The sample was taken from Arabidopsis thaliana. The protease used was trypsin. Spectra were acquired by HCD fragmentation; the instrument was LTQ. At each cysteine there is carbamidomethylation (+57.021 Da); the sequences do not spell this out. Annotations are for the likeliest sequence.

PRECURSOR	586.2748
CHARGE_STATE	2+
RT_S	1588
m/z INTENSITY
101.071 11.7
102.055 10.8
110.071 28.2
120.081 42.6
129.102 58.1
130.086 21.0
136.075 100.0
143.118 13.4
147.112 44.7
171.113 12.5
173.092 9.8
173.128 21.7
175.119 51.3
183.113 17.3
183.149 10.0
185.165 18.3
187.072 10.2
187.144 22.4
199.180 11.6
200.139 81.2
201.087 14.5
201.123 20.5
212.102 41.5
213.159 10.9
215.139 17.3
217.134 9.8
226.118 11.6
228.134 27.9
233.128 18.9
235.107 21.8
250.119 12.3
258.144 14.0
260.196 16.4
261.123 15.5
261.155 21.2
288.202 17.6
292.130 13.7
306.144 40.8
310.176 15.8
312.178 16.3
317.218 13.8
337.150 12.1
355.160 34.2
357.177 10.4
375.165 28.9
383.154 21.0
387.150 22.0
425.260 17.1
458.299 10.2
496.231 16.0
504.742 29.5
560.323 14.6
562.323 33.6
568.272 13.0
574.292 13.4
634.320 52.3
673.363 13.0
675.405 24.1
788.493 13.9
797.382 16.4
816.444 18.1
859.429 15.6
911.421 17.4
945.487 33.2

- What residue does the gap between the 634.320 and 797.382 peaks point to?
  It works out to 163.062, which fits tyrosine (Y) (residue mass 163.063).

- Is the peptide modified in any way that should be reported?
  No, nothing to report.

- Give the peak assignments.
  y1 +K: 147.112
y2 +N: 261.155
y5 +PFE: 634.320
y6 +Y: 797.382
y7 +N: 911.421
y8²⁺ +P: 504.742
b2 +YP: 261.123
b3 +N: 375.165
y1-H2O: 129.102
y1-NH3: 130.086
y8-NH3²⁺: 496.231
a2: 233.128
imm(E): 102.055
imm(F): 120.081
imm(Y): 136.075

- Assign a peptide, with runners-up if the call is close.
  YPNYPFENK [secure, 99%]